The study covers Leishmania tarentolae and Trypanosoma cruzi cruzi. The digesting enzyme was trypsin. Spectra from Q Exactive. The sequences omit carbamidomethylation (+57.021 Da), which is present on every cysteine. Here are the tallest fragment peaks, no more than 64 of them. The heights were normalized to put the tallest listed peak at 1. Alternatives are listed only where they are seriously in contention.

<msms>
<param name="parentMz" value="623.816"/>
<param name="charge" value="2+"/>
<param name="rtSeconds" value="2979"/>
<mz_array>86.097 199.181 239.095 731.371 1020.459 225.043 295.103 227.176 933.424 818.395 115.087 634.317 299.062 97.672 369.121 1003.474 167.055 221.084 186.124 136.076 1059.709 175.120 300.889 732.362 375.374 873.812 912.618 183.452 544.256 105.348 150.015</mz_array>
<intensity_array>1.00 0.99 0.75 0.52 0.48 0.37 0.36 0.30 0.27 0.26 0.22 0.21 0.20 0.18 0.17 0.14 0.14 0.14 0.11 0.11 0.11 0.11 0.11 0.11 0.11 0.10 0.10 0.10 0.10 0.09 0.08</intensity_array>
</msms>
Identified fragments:
  86.097 L/I immonium
  175.120 y1
  199.181 a2
  227.176 b2
  634.317 y6
  731.371 y7
  818.395 y8
  933.424 y9
  1020.459 y10
Candidates, best first:
1. LLSDSPPSSTSR: 0.99
Modifications: none
Calculated mass: 1245.6201 Da
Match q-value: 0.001
From protein: Uncharacterized protein (LtaPh_2416000, A0A640KHH7)
Neutral mass: 1245.617 Da
Order taken from the database: P7-S11